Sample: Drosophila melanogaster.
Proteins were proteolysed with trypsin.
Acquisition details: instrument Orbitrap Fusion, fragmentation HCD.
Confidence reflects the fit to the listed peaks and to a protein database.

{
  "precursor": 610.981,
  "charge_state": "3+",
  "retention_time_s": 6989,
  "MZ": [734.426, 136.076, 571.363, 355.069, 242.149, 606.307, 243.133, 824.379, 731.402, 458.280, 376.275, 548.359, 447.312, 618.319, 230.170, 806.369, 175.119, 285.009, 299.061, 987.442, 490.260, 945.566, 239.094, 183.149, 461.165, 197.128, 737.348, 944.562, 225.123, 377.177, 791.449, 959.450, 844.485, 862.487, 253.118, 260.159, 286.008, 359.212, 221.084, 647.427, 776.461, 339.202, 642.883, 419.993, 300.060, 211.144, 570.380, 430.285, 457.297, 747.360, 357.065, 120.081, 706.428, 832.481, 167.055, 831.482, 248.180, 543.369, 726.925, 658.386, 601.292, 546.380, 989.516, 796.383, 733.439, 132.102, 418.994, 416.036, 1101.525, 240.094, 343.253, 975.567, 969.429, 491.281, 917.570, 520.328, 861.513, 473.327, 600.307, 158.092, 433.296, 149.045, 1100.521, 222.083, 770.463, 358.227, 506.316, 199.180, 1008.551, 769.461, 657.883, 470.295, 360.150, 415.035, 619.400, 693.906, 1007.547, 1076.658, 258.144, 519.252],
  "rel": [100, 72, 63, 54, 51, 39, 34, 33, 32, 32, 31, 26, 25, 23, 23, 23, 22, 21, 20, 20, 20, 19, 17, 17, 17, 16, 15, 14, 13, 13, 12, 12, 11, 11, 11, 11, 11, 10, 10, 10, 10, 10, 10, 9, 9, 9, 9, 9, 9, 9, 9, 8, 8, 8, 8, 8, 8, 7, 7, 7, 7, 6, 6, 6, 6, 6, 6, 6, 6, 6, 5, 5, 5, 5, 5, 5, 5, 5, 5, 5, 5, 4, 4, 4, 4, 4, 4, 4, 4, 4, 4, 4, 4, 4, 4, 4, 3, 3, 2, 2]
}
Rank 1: [TMT6plex]-FNDMSYILQLSDR [high]
Formula: C78[13C]4H128N19[15N]O25S; Explained intensity: 31%; Precursor neutral mass: 1829.921 Da
Assigned peaks:
  136.08 imm Y
  606.31 b3+
  824.38 b5+
  731.40 y6+
  618.32 y5+
  230.17 cleaved tag
  806.37 b5-H2O+
  175.12 y1+
  987.44 b6+
  490.26 y4+
  737.35 b4+
  377.18 y3+
  959.45 a6+
  844.49 y7+
  120.08 imm F
  601.29 y5-NH3+
  796.38 a5+
  1101.53 b7+ iso1
  969.43 b6-H2O+
  491.28 b2+
  600.31 y5-H2O+
  158.09 y1-NH3+
  1100.52 b7+
  1008.55 y8+ iso1
  360.15 y3-NH3+
  1007.55 y8+